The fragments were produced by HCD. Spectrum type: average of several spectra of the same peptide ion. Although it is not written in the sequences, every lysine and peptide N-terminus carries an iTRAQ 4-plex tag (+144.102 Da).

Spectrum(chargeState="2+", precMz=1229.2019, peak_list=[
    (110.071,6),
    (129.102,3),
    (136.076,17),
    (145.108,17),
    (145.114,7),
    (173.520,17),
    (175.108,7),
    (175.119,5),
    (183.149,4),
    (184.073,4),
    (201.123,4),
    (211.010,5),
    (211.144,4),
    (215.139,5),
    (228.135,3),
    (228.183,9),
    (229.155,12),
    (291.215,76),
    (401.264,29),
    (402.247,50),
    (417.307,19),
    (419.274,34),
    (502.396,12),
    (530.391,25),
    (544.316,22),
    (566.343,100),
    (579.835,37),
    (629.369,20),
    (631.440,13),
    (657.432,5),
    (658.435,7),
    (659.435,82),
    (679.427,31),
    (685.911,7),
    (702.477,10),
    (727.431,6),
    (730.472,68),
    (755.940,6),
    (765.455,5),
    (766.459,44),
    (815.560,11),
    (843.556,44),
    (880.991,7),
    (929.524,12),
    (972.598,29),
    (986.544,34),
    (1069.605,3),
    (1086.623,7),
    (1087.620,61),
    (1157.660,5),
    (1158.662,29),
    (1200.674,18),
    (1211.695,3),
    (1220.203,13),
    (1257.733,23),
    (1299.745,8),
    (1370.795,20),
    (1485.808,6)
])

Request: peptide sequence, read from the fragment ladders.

The neutral mass calculated from the precursor m/z 1229.2019 and charge 2+ is 2456.389 Da.

From the C-terminus, the y series, with water plus one proton (19.018) as its origin:
y1 291.215: +272.197 = K(+144.10)
y2 419.274: +128.059 = Q
y3 566.343: +147.069 = F
y4 679.427: +113.084 = L/I
y5 766.459: +87.032 = S
y6 929.524: +163.065 = Y
y7 986.544: +57.020 = G
y9 1200.674: +214.130 = possibly L/I + T (order not shown)
y10 1299.745: +99.071 = V
y ion 1485.808: +186.063 = possibly W, or A + D, or E + G (order not shown)
What is left from the last y ion to MH+: 971.59 = a gap (residues unknown)

In the b series, reading runs from the N-terminus and begins at a proton (1.007):
b1 417.307: +416.300 = K(+144.10) with the terminal +144.10
b2 530.391: +113.084 = L/I
b3 659.435: +129.044 = E
b4 730.472: +71.037 = A
b5 843.556: +113.084 = L/I
b6 972.598: +129.042 = E
b7 1087.620: +115.022 = D
b8 1158.662: +71.042 = A
b9 1257.733: +99.071 = V

So far the sequence reads KLEALEDAV<214.130>GYSLFQK, with masses in place of the unread parts. I and L are not distinguished.

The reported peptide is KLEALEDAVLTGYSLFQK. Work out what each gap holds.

Gap 214.130 -> LT (214.132)
Whole peptide: calculated 2456.389 Da, measured 2456.389.

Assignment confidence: confident
Peak labels:
* 566.34 = y3
* 659.44 = b3
* 291.22 = y1
* 730.47 = b4
* 1087.62 = b7
* 402.25 = y2-NH3
* 766.46 = y5
* 843.56 = b5
* 986.54 = y7
* 419.27 = y2
* 679.43 = y4
* 1158.66 = b8
* 972.60 = b6
* 401.26 = y2-H2O
* 530.39 = b2
* 1257.73 = b9
* 629.37 = b9^2
* 417.31 = b1
* 1200.67 = y9
* 145.11 = whole tag
* 136.08 = imm Y
* 631.44 = a3
* 1220.20 = p-H2O^2
* 502.40 = a2
* 929.52 = y6
* 815.56 = a5
* 702.48 = a4
* 1299.75 = y10
* 685.91 = b10^2
* 880.99 = b14-H2O^2
* 755.94 = b12-H2O^2
* 1485.81 = y12
* 727.43 = b11-H2O^2
* 215.14 = int(LT)
* 201.12 = int(SL)
* 1069.61 = b7-H2O